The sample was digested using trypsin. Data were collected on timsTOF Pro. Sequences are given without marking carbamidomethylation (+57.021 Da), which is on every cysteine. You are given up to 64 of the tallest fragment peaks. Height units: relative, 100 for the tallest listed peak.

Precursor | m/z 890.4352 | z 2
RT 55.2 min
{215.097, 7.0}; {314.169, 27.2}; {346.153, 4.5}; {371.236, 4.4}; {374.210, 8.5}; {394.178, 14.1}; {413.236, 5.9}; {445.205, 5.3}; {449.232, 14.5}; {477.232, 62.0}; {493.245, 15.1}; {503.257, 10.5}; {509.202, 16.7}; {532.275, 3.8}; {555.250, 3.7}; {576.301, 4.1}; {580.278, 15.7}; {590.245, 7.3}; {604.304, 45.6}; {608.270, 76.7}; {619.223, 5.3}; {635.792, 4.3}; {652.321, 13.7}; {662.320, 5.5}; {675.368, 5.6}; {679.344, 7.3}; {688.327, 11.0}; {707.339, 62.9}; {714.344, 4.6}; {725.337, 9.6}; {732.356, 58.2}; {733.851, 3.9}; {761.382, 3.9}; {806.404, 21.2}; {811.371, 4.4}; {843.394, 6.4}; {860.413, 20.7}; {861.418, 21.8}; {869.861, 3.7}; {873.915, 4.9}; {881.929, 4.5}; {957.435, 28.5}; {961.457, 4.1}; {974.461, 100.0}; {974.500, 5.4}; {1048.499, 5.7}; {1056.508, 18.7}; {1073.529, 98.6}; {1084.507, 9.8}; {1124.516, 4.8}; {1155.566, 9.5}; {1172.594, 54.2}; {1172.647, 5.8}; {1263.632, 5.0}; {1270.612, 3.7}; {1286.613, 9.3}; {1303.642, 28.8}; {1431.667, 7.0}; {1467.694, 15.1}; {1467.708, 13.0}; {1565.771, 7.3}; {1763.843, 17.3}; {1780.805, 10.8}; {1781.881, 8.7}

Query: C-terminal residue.
Residue: arginine (R).

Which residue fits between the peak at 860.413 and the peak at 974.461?
Between the peaks lies a gap of 114.048, matching asparagine (N), for which the residue mass is 114.043.

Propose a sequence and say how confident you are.
  DVVYMVVNQQTEQAR, 0.99

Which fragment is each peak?
b2 (215.097) | b3 (314.169) | y3 (374.210) | int(VYM) (394.178) | b4 (477.232) | int(VVYM) (493.245) | y4 (503.257) | a5 (580.278) | y5 (604.304) | b5 (608.270) | y11(2+) (652.321) | a6 (679.344) | b6 (707.339) | y6-18 (714.344) | y12-17(2+) (725.337) | y6 (732.356) | y12(2+) (733.851) | b7 (806.404) | y7-17 (843.394) | y7 (860.413) | y7 isotope (861.418) | precursor-17(2+) (881.929) | y8-17 (957.435) | y8 (974.461) | b9 (1048.499) | y9-17 (1056.508) | y9 (1073.529) | y10-17 (1155.566) | y10 (1172.594) | y11-17 (1286.613) | y11 (1303.642) | y13 (1565.771)